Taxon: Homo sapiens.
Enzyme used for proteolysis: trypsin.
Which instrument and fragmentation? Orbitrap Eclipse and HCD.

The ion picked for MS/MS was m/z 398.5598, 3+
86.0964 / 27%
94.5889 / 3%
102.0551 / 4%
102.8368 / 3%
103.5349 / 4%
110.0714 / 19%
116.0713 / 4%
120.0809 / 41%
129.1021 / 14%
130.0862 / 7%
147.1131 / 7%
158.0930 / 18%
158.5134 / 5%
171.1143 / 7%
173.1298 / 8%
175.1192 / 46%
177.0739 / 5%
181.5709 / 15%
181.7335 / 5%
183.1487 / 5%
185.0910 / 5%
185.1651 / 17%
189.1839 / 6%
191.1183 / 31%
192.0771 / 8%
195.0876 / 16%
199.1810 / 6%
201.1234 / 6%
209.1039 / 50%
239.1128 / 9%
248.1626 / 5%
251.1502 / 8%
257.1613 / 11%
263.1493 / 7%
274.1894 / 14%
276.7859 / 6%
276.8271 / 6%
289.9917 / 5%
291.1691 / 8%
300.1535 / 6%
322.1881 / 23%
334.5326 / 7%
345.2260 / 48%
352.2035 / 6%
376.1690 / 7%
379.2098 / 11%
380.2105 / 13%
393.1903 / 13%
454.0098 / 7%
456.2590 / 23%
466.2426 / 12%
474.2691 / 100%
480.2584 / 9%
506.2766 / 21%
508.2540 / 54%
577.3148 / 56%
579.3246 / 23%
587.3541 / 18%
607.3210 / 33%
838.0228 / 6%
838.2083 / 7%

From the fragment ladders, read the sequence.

Precursor m/z 398.5598, charge 3+, neutral mass 1192.658 Da.

Series: y; read from: C-terminus; start: water plus a proton (19.018):
y1 175.1192: +156.1014 = R
y2 274.1894: +99.0702 = V
y3 345.2260: +71.0366 = A
y4 474.2691: +129.0431 = E
y5 587.3541: +113.0850 = L/I
Intact peptide (MH+) less the final y ion: 606.31 = an unassigned stretch

b series, N-terminal end first, starting from the mass of a proton (1.007):
b2 209.1039: +208.0966 = a gap, perhaps A + H
b3 322.1881: +113.0842 = L/I
b4 379.2098: +57.0217 = G
b5 508.2540: +129.0442 = E
b6 607.3210: +99.0670 = V

What the steps support is <208.0966>LGEVLEAVR; they leave the rest open. L stands for leucine or isoleucine, which have the same mass.

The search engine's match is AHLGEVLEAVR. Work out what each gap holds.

AH weighs 208.096, for the gap of 208.0966.
Peptide mass: 1192.656 Da (calculated).

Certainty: 99%
Annotation: 175.1192 y1+, 274.1894 y2+, 345.2260 y3+, 474.2691 y4+, 587.3541 y5+, 209.1039 b2+, 322.1881 b3+, 379.2098 b4+, 508.2540 b5+, 607.3210 b6+, 158.0930 y1-NH3+, 257.1613 y2-NH3+, 456.2590 y4-H2O+, 480.2584 a5+, 579.3246 a6+, 171.1143 int LG, 251.1502 int HL, 86.0964 imm. L/I, 102.0551 imm. E, 110.0714 imm. H